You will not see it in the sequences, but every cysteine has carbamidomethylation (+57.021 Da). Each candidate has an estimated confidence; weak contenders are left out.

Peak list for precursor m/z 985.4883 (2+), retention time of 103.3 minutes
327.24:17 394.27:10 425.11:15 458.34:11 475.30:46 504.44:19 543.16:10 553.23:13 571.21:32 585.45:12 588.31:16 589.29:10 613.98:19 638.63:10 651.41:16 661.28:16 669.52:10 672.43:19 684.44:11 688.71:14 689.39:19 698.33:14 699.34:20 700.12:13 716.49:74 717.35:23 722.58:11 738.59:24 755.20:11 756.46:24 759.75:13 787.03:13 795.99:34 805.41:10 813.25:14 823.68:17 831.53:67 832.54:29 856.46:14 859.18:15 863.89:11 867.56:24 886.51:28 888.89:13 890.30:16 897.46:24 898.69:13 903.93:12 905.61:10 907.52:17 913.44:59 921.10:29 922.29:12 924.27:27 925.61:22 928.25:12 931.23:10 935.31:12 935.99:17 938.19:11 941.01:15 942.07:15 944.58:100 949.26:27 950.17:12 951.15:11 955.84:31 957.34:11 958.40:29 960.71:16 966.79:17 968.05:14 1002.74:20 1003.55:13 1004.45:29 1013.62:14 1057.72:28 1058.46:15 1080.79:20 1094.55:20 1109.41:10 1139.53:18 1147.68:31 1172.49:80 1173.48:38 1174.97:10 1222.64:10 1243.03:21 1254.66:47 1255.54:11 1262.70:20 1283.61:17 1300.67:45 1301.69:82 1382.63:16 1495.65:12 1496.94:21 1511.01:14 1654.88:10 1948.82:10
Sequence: (fo)-NLADEVKDLLDQIGEGGR
Estimated confidence: 50%
Other contenders: other - 50%
Measured neutral mass: 1968.962 Da
Explained peaks:
y9: 944.58
y11: 1172.49
y7: 716.49
y8: 831.53
b8: 913.44
b11: 1254.66
y5: 475.30
y12: 1300.67
y11 13C: 1173.48
b5: 571.21
y8 13C: 832.54
y10: 1057.72
y7 13C: 717.35
y7-NH3: 699.34
b10: 1139.53
b3: 327.24
b12: 1382.63
y6: 588.31
b4-NH3: 425.11
y7-H2O: 698.33
b5-H2O: 553.23
b13: 1495.65
b11 13C: 1255.54
y5-NH3: 458.34
a5: 543.16

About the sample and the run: Sample organism: Drosophila melanogaster. Recorded for this sample: material: brain (adult neurons); genotype: elavGS-driven polyPR (90-100 repeats) with GSTAP tag; treatment: bait: polyPR; extract: tandem affinity purification (GSTAP). The digesting enzyme was trypsin. Mass spectrometer LTQ Orbitrap Velos, fragmentation CID. Fragment m/z values are accurate only to about 0.5.